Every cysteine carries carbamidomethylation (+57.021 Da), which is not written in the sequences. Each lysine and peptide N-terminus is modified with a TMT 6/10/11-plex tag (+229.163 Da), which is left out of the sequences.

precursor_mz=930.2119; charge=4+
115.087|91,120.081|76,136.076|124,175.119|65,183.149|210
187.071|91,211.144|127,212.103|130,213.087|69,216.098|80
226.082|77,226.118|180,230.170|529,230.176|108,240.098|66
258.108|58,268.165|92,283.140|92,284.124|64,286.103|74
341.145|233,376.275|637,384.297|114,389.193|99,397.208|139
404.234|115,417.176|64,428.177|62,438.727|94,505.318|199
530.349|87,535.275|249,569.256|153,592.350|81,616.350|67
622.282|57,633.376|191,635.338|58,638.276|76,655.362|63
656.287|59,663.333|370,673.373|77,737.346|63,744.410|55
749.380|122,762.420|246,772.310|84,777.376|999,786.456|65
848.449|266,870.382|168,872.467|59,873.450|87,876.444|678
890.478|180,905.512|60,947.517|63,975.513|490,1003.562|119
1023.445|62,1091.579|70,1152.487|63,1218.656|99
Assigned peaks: 376.275 y1, 505.318 y2, 633.376 y3, 762.420 y4, 890.478 y5, 1003.562 y6, 1218.656 y8, 404.234 b2, 535.275 b3, 663.333 b4, 777.376 b5, 876.444 b6, 975.513 b7, 616.350 y3-NH3, 744.410 y4-H2O, 872.467 y5-H2O, 873.450 y5-NH3, 635.338 a4, 749.380 a5, 848.449 a6, 947.517 a7, 183.149 int(PI-CO), 187.071 int(GE), 211.144 int(PI), 216.098 int(SQ), 226.118 int(PQ), 240.098 int(QE-H2O), 258.108 int(QE), 268.165 int(PIG), 341.145 int(PQD), 397.208 int(PIGE), 428.177 int(PQDS), 569.256 int(PIGEGD), 230.170 cleaved tag
Plausible peptides: {"SSMQNVVPIGEGDSVDVPQDSESQLQEQEK": "very likely"}
PTMs: only the fixed ones; Matched intensity: 75%; Bonds covered: 13 of 29; From protein: Pleckstrin homology domain-containing family A member 6 (PLEKHA6, Q9Y2H5); Position in protein: 961-990; Protein's organism: Homo sapiens; Order not shown by the fragments: S1-S2, P8-E22, S23-Q24

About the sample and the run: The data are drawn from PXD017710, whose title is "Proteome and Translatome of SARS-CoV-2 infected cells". The sample is from Homo sapiens. Cleaved with trypsin. Instrument: Q Exactive HF (fragmentation by HCD).